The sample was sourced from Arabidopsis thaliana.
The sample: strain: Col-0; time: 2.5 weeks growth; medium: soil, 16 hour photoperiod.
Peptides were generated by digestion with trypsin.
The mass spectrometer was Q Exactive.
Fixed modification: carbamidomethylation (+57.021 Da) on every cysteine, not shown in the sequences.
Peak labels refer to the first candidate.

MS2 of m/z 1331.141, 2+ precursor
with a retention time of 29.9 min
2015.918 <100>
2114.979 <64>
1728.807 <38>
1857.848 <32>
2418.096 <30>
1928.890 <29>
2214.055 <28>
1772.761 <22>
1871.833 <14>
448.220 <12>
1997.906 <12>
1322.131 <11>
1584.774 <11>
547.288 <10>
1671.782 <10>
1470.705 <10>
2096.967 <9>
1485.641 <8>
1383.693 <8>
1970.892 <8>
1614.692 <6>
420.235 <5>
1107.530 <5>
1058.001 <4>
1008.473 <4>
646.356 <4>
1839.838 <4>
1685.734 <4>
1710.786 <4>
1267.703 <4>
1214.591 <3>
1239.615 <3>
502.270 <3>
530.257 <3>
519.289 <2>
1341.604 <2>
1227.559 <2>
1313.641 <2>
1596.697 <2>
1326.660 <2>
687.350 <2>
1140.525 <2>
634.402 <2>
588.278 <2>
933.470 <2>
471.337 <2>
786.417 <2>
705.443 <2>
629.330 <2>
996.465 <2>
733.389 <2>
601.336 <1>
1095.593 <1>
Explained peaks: 471.337 [y4] | 634.402 [y5] | 1239.615 [y12] | 1326.660 [y13] | 1383.693 [y14] | 1470.705 [y15] | 1584.774 [y16] | 1671.782 [y17] | 1728.807 [y18] | 1857.848 [y19] | 1928.890 [y20] | 2015.918 [y21] | 1008.473 [y21 2+] | 2114.979 [y22] | 1058.001 [y22 2+] | 2214.055 [y23] | 1107.530 [y23 2+] | 448.220 [b4] | 547.288 [b5] | 646.356 [b6] | 733.389 [b7] | 933.470 [b9] | 2418.096 [b25] | 1710.786 [y18-H2O] | 1839.838 [y19-H2O] | 1997.906 [y21-H2O] | 2096.967 [y22-H2O] | 530.257 [b5-NH3] | 629.330 [b6-NH3] | 786.417 [b8-H2O] | 519.289 [a5] | 1322.131 [parent-H2O 2+]
Proposed peptide: AYNVVVSAEGSNSGSGSSSSEAYKVPK, secure, 99%
Modified residues: none
Chemical formula: C112H177N31O44
Matched intensity: 83%
Cleavages seen: 15 of 26
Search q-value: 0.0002
Measured neutral mass: 2660.267 Da